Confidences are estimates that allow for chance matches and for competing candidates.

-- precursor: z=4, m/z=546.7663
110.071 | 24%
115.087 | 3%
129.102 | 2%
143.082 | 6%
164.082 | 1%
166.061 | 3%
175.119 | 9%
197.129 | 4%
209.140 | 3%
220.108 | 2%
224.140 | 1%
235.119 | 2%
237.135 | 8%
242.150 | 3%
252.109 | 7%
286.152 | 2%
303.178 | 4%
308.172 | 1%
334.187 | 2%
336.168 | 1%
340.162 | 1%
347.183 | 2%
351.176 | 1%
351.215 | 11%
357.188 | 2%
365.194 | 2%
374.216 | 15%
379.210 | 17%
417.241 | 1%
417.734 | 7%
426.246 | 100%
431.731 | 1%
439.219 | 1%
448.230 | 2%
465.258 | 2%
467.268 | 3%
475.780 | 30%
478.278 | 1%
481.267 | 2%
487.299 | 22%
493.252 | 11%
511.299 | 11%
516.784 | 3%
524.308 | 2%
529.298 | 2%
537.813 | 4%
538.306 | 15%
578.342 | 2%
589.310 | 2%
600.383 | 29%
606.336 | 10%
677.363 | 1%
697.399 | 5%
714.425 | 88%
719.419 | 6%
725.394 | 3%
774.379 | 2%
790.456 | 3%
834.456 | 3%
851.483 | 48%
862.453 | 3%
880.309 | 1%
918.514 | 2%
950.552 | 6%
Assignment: LNKDNGSNPHGYLPTHYEK
Confidence: 60%
Could also be: another sequence or form (40%)
Measured neutral mass: 2183.036 Da
Fragment assignments:
110.071,immonium H
774.379,y6
129.102,y1-H2O
439.219,y3

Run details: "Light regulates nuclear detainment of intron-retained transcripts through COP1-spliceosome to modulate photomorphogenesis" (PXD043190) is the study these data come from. Sampled organism(s): Arabidopsis thaliana. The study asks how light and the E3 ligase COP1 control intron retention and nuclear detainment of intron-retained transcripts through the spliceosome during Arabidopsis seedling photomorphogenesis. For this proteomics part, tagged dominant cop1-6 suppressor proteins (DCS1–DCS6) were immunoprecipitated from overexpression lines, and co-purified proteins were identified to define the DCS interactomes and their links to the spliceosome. The protease used was trypsin. Mass spectrometer: Orbitrap Fusion. Fragmentation method: HCD.